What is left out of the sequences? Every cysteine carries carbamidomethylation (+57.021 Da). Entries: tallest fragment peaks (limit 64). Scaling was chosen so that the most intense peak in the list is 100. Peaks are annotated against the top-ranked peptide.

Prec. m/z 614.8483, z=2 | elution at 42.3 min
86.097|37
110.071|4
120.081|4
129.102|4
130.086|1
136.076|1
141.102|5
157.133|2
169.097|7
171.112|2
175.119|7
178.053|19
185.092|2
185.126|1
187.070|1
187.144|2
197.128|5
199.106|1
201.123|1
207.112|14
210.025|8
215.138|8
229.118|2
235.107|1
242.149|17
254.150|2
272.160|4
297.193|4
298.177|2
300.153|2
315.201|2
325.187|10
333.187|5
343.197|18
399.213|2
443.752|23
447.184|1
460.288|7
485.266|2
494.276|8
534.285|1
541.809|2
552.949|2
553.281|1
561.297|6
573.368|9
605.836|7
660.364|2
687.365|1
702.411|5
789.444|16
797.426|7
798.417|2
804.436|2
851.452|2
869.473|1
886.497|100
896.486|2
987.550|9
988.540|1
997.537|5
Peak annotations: 175.119: y(1) +R | 460.288: y(4) +ATL | 573.368: y(5) +L | 702.411: y(6) +E | 789.444: y(7) +S | 886.497: y(8) +P | 443.752: y(8)^2 | 987.550: y(9) +T | 494.276: y(9)^2 | 242.149: b(3) +AGL | 343.197: b(4) +T | 869.473: y(8)-17 | 485.266: y(9)-18^2 | 541.809: y(10)-18^2 | 325.187: b(4)-18 | 315.201: a(4) | 605.836: p-18^2 | 171.112: internal GL | 185.092: internal PS | 187.144: internal LT-28 | 197.128: internal LT-18 | 199.106: internal TP | 215.138: internal LT | 254.150: internal GLT-18 | 272.160: internal GLT | 86.097: immonium L/I
Possible peptides: {"AGLTPSELATLR": 0.99}
Modified residues: none | Formula: C53H93N15O18 | Theoretical neutral mass: 1227.6823 Da | Mass error: -0.2 ppm | Bonds covered: 7 of 11 | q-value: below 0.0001 | Protein: histidine kinase (RAM_12665, A0A9R0U7W1) | Position in protein: 205-216 | Precursor neutral mass: 1227.682 Da
Probable co-eluting peptide: IAPAYDNVTVHVLDASR, charge 3, m/z 614.32; its peaks: 185.126: b(2) | 333.187: y(3) | 561.297: y(5) | 660.364: y(6) | 797.426: y(7) | 997.537: y(9)

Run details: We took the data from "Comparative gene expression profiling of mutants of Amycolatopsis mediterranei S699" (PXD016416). Taxonomy: Amycolatopsis mediterranei S699. For digestion, trypsin was used. Instrument: Q Exactive.